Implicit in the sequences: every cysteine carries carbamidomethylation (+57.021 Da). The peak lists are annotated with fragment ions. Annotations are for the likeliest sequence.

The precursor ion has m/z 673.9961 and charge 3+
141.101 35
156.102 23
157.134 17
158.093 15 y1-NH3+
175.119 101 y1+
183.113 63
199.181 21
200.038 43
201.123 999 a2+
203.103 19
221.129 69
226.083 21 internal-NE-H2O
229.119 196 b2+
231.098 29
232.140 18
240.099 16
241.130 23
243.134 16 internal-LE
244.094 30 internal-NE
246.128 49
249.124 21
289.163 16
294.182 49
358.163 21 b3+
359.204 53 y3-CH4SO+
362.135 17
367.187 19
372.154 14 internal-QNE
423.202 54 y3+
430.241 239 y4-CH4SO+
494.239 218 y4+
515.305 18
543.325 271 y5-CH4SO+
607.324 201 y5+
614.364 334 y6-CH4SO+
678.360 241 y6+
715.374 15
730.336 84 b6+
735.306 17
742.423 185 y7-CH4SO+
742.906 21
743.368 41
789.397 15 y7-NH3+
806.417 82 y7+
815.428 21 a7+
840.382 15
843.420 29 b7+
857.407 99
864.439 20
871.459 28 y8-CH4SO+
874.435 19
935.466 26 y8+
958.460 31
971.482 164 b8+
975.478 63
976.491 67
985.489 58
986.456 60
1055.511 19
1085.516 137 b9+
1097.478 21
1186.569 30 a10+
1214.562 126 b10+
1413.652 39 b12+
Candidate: DLEDTRLQNEQAIATM(+15.99)R (confidence 99%)
Modifications: oxidation on M16; Monoisotopic mass: 2018.9691 Da; Error: -1.3 ppm; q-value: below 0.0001

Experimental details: The sample is from Schistosoma mansoni. The sample: material: esophageal fragment; time: adult, 45 days after mouse infection. Proteins were cut into peptides with trypsin.